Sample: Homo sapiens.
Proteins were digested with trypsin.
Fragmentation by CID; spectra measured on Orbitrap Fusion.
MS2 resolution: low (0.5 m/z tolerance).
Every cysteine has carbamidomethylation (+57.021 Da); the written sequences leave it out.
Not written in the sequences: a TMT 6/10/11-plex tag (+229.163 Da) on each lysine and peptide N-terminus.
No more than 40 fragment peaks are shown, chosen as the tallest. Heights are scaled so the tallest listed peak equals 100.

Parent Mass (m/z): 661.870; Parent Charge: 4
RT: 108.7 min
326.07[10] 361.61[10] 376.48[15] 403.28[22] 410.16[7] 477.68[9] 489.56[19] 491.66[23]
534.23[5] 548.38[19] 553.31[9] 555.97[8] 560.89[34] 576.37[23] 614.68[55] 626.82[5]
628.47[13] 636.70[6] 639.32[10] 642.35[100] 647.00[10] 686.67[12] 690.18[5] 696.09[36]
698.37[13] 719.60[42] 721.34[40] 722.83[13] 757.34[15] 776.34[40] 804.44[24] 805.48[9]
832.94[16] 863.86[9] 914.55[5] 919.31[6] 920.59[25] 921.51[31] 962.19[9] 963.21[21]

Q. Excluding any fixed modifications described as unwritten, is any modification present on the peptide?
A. None to report.

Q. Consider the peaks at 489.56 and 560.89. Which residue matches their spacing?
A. With a residue mass of 71.04, alanine (A) matches the gap of 71.33.

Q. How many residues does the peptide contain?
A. 17 residues in total.

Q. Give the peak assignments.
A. {"y1 +K": 376.48, "y2 +L": 489.56, "y3 +A": 560.89, "y5 +PF": 804.44, "y7++ +KD": 639.32, "y9++ +CN": 776.34, "y10++ +L": 832.94, "y12+++ +PY": 642.35, "y14+++ +PA": 698.37, "b3 +HGE": 553.31, "b4++ +P": 326.07, "b5 +A": 721.34, "b5++": 361.61, "b6++ +P": 410.16, "b7++ +Y": 491.66, "b11++": 863.86, "b11+++": 576.37, "b12+++ +D": 614.68, "b13+++ +P": 647.00, "b15+++ +FA": 719.60, "b16+++ +L": 757.34, "y8++ or b14+++": 696.09, "y5 13C": 805.48}

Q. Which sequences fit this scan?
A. HGEPAPYLCNKDPFALK 0.99

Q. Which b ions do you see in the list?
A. b3, b4, b5, b6, b7, b11, b12, b13, b15 and b16.

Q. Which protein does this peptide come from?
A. Protein-tyrosine sulfotransferase 1 (TPST1, O60507), residues 149 to 165.

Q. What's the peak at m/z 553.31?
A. m/z 553.31: b3, the first 3 residues (HGE), charge 1+.